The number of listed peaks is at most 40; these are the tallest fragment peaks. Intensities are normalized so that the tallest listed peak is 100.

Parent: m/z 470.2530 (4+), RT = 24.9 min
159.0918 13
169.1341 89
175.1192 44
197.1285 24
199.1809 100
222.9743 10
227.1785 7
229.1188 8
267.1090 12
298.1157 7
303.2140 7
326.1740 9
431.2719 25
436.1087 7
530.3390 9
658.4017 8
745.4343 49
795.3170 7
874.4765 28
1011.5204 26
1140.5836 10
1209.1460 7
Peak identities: y1 = 175.1192, y2 = 303.2140, y3 = 431.2719, y4 = 530.3390, y5 = 658.4017, y6 = 745.4343, y7 = 874.4765, y8 = 1011.5204, y9 = 1140.5836, b2 = 227.1785, a2 = 199.1809, int(PV-CO) = 169.1341, int(PV) = 197.1285, int(VE) = 229.1188, int(EH) = 267.1090, int(PVE) = 326.1740, immonium W = 159.0918
Best hit: LIPVEWEHESQVQKR
Confidence in the match: very high
Modifications: none | Formula: C84H132N24O25 | Calculated mass: 1876.9795 Da | Precursor mass error: +1.8 ppm | Share of listed intensity explained: 93% | Species: Bacillus subtilis

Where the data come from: Digest: trypsin. Fragmented by HCD.